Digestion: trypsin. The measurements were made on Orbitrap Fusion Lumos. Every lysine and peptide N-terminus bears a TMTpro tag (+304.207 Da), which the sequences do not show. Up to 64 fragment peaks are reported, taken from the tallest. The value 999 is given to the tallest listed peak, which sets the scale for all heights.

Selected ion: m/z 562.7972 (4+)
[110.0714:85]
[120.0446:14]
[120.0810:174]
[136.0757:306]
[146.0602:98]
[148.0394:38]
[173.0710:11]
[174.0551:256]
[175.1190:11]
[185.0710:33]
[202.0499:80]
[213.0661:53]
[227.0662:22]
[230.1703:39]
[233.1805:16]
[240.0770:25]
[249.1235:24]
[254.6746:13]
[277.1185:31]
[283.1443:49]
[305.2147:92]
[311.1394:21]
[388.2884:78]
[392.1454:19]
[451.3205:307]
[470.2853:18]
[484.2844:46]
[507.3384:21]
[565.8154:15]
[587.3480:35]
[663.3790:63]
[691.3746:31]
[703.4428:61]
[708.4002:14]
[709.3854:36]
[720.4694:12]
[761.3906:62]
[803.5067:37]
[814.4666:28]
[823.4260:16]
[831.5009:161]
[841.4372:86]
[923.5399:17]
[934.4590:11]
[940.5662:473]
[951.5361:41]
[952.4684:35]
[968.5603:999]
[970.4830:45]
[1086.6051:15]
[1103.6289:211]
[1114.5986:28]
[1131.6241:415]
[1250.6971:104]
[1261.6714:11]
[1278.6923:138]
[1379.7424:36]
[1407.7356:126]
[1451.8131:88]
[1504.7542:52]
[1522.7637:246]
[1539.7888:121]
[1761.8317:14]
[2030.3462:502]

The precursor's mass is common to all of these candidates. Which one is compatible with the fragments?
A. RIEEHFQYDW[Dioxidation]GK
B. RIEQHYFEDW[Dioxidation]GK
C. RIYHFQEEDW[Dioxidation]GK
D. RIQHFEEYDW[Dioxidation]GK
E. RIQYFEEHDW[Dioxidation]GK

RIEQHYFEDW[Dioxidation]GK, candidate B. b and y ions that find a matching peak: 6 for A, 11 for B, 7 for C, 5 for D and 5 for E.

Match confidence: fairly confident
Marked peaks: b(5) 968.5603, a(5) 940.5662, b(6) 1131.6241, y(1) 451.3205, imm. Y 136.0757, b(9) 1522.7637, a(6) 1103.6289, imm. F 120.0810, b(4) 831.5009, b(7) 1278.6923, b(8) 1407.7356, a(7) 1250.6971, intact tag 305.2147, y(4) 841.4372, imm. H 110.0714, b(3) 703.4428, b(9)-H2O 1504.7542, int. YF-CO 283.1443, y(5) 970.4830, b(5)-NH3 951.5361, a(4) 803.5067, y(3)-NH3 709.3854, a(8) 1379.7424, y(5)-H2O 952.4684, int. FE 277.1185, b(6)-NH3 1114.5986, int. FE-CO 249.1235, int. YF 311.1394, int. FED 392.1454, y(4)-H2O 823.4260, y(3)-H2O 708.4002, y(2)²⁺ 254.6746, b(7)-NH3 1261.6714